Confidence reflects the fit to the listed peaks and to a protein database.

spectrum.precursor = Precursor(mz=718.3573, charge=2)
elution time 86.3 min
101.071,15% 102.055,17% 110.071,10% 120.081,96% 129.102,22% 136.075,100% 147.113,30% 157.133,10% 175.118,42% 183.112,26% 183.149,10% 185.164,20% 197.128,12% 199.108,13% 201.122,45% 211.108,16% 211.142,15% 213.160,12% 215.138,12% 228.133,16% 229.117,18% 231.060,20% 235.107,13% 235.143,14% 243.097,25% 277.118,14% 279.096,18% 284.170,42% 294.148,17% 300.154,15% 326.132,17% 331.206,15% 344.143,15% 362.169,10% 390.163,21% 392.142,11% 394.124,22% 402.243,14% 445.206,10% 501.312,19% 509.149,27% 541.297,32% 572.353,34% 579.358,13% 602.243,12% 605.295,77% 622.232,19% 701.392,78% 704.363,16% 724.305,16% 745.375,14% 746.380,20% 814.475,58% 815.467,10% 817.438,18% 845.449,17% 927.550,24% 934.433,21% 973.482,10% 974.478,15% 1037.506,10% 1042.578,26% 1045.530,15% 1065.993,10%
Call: DDYDLLEAVQVR (secure)
PTMs: none | Elemental formula: C62H98N16O23 | Bonds covered: 9 of 11 | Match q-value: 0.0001
Fragment ions: 175.12 (y1+) | 402.24 (y3+) | 501.31 (y4+) | 572.35 (y5+) | 701.39 (y6+) | 814.48 (y7+) | 927.55 (y8+) | 1042.58 (y9+) | 231.06 (b2+) | 394.12 (b3+) | 509.15 (b4+) | 622.23 (b5+) | 300.15 (internal EAV) | 101.07 (imm. Q) | 102.06 (imm. E) | 136.08 (imm. Y)

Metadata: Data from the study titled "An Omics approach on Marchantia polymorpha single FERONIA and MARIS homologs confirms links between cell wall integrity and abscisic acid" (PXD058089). The biological material was derived from Marchantia polymorpha. Sample details: run type: fraction series; material: thallus with rhizoids; pooled conditions: Tak-1, Tak-2, Mpfer-1, Mpmri-1; extract: strong cation exchange fractionation; fraction: SCX fraction 5. Digestion of the proteins employed trypsin. MS2 spectra: HCD, acquired on Q Exactive Plus.